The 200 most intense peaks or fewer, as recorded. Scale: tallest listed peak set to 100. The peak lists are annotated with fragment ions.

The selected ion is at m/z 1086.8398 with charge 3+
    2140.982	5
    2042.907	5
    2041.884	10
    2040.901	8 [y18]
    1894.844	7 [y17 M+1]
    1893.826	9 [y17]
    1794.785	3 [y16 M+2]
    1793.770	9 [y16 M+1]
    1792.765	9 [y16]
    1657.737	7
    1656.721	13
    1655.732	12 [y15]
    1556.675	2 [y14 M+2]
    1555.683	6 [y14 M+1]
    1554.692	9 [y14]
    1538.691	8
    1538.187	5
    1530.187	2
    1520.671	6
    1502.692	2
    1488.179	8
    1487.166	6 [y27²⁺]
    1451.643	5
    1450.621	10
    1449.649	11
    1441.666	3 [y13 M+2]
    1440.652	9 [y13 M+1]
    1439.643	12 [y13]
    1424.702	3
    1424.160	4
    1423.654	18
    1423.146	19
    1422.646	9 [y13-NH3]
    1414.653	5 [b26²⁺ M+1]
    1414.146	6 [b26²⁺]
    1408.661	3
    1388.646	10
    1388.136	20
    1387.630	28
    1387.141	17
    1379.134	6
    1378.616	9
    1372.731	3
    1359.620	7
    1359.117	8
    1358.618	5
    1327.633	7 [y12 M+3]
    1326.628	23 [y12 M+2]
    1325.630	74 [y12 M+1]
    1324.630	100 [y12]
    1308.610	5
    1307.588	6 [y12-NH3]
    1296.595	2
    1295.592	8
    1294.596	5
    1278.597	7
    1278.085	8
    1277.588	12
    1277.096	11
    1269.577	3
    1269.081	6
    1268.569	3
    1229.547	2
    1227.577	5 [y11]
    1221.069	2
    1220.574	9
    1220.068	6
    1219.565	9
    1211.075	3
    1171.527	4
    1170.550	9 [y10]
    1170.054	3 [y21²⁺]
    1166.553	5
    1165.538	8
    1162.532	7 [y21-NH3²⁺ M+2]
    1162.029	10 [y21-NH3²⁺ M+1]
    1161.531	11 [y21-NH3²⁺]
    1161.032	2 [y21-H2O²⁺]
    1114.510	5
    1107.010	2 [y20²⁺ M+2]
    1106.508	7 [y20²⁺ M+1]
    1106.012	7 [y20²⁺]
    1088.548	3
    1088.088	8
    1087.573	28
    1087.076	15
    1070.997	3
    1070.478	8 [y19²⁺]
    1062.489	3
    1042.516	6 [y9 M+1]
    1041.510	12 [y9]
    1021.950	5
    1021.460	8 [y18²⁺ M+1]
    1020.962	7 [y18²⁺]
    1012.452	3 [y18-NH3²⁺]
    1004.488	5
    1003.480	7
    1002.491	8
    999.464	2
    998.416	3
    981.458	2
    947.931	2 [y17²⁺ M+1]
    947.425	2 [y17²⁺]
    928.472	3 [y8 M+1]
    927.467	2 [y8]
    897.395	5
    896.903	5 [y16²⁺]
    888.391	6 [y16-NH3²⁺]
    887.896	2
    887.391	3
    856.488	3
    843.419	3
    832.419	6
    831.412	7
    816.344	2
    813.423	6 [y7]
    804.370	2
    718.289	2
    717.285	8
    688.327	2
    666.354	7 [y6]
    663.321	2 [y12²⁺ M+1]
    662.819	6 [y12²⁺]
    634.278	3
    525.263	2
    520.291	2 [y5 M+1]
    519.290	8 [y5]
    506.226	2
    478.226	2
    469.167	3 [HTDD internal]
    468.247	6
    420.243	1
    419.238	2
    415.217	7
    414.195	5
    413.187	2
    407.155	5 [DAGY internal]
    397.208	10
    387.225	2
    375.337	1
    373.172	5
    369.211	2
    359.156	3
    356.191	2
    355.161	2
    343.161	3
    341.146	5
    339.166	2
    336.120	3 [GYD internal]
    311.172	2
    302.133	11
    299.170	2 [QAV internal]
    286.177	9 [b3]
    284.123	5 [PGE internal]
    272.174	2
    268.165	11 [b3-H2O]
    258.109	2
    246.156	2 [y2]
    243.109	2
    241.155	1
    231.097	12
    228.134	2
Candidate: ALTDAGYDIQAVFTHTDDPGENNFFSSVAR [0.99]
Modified residues: none
Chemical formula: C143H208N38O50
Matched intensity: 46%
Cleavages seen: 20 of 29
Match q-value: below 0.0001
Neutral mass: 3257.498 Da

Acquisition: The protease here was trypsin. Setup: Q Exactive HF, HCD.